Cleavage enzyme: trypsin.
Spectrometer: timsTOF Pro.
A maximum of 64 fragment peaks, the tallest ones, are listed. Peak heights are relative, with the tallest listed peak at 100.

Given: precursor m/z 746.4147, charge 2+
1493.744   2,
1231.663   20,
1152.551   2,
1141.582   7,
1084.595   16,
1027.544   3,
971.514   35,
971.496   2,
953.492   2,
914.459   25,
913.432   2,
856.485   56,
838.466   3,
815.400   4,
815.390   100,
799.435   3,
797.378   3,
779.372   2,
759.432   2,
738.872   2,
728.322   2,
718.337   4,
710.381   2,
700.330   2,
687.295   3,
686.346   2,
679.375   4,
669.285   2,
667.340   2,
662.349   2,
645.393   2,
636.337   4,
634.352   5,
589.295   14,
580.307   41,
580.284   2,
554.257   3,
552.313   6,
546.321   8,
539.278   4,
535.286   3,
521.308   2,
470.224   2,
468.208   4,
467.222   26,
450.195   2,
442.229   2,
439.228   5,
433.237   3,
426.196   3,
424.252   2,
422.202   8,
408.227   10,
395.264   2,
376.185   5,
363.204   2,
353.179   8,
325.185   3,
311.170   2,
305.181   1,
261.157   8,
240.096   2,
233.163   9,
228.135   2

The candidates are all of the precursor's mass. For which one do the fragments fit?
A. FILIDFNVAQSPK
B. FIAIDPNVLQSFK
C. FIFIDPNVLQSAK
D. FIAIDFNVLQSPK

Best fit: C
Number of matched b and y ions: 2 for A, 2 for B, 13 for C and 2 for D.

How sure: 99%
Labelled peaks:
mz,ion
233.16,a2
261.16,b2
305.18,y3
311.17,internal PNV
376.19,internal FID
408.23,b3
424.25,internal PNVL
426.20,internal DPNV
433.24,y4
521.31,b4
546.32,y5
552.31,internal PNVLQ
636.34,b5
645.39,y6
759.43,y7
838.47,y8-18
856.49,y8
953.49,y9-18
971.51,y9
1084.60,y10
1231.66,y11